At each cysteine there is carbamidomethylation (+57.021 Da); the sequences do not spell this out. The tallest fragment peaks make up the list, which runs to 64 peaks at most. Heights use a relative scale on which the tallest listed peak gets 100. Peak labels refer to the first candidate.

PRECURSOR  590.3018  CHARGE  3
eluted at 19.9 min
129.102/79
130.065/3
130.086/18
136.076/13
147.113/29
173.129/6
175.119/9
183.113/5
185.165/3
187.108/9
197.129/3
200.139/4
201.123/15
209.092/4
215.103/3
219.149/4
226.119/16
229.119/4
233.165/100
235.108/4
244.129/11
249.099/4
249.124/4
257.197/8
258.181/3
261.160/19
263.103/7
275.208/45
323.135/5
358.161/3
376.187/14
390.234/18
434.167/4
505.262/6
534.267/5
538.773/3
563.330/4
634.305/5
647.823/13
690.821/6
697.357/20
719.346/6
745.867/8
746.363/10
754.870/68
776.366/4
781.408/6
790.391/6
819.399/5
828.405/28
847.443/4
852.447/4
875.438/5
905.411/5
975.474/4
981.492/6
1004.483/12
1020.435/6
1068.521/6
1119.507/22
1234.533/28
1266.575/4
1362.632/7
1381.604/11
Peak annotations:
- 233.165: a2
- 129.102: y1-18
- 754.870: y13(2+)
- 275.208: y2
- 147.113: y1
- 828.405: y14(2+)
- 697.357: y12(2+)
- 261.160: b2
- 130.086: y1-17
- 390.234: y3
- 201.123: internal VE-28
- 376.187: b3
- 136.076: imm(Y)
- 647.823: y11(2+)
- 244.129: y4-18(2+)
- 746.363: y13-17(2+)
- 187.108: y3-17(2+)
- 745.867: y13-18(2+)
- 257.197: y2-18
- 263.103: internal FD
- 1362.632: b12-17
- 505.262: y4
- 790.391: y7
- 634.305: y5
- 819.399: y14-18(2+)
- 534.267: internal DVYR
- 229.119: internal VE
- 235.108: internal FD-28
- 975.474: y9
- 258.181: y2-17
- 215.103: internal DV
Candidates:
  LFDVYRGQGVEDDKK	99%
Calculated mass: 1767.8792 Da; Matched intensity: 73%; Protein: Phenylalanine--tRNA ligase beta subunit (pheT, B6EN07); Location: 740-754; Measured neutral mass: 1767.884 Da; Order not fixed by the main ion series: Y5-R6, G7-Q8, G9-V10

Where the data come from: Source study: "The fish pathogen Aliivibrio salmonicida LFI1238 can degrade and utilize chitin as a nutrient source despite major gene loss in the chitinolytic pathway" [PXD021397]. Sample source (organism): Aliivibrio salmonicida LFI1238. Sample conditions: strain: LFI1238; medium: minimal medium with 1% beta-chitin as sole carbon source; time: mid-exponential phase. Cleavage enzyme: trypsin. The mass spectrometer used was Q Exactive, with HCD as the fragmentation method.